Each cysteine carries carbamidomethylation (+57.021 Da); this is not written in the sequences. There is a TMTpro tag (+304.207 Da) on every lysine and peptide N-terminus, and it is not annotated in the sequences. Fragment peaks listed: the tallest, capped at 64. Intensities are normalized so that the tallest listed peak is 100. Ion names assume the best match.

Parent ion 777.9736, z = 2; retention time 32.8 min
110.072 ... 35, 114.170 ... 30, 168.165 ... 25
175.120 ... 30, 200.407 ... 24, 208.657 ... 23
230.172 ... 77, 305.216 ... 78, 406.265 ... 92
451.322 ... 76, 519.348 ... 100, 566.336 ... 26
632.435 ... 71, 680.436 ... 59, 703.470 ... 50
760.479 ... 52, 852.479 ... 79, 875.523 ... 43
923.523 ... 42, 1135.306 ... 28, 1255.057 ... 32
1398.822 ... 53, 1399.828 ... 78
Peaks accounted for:
305.22  tag ion
406.27  b1
451.32  y1
519.35  b2
566.34  y8-H2O²⁺
632.44  b3
680.44  y3
703.47  b4
852.48  y5
875.52  b6
923.52  y6
Likeliest peptide: TLLAGDTQK (firm)
Theoretical neutral mass: 1553.9274 Da
Explained intensity: 59%
Cleavages seen: 6 of 8
Order taken from the database: G5-D6, T7-Q8

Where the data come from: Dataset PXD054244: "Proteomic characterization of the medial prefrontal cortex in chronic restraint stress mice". The material is from Mus musculus. Experimental condition: material: medial prefrontal cortex. Proteolysis: trypsin. MS instrument: Orbitrap Fusion Lumos.